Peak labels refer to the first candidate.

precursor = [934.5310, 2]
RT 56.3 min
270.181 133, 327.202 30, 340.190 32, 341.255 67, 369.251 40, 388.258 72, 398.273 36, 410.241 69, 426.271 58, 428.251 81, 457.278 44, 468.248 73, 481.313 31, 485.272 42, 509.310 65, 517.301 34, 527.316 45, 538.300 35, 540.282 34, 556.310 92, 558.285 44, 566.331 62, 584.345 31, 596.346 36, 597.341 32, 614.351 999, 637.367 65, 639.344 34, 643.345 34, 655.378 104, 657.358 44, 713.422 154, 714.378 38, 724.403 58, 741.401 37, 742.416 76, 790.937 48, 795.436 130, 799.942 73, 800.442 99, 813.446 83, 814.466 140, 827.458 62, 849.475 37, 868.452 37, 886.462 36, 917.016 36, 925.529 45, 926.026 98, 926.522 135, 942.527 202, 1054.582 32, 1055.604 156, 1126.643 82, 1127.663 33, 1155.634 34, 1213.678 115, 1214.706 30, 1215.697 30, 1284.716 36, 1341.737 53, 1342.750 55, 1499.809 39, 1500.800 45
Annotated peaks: y7 814.466 | y8 +Q 942.527 | y9 +I 1055.604 | y10 +A 1126.643 | y11 +S 1213.678 | y12 +A 1284.716 | y13 +G 1341.737 | y15 +GT 1499.809 | y16(2+) +V 799.942 | y17(2+) +V 849.475 | b3 +VAV 270.181 | b4 +V 369.251 | b5 +G 426.271 | b6 +T 527.316 | b7 +G 584.345 | b8 +A 655.378 | b9 +S 742.416 | b10 +A 813.446 | b11 +I 926.522 | b12 +Q 1054.582 | y4-18 485.272 | y15-18(2+) 741.401 | y16-18(2+) 790.937 | b6-18 509.310 | b7-18 566.331 | b8-18 637.367 | b9-18 724.403 | b10-18 795.436 | a4 341.255 | parent-18(2+) 925.529 | internal QVV 327.202 | y16(2+) 13C 800.442 | parent-18(2+) 13C 926.026 | y13 13C 1342.750 | y15 13C 1500.800
Possible sequences:
  VAVVGTGASAIQVVP[+15.9949]EVQK (0.70)
Precursor neutral mass: 1867.047 Da

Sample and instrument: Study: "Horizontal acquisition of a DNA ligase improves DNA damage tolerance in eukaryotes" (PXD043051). The specimen is from Adineta vaga. Recorded for this sample: material: whole animal soluble protein extract. Digested with trypsin. Which instrument? timsTOF Pro.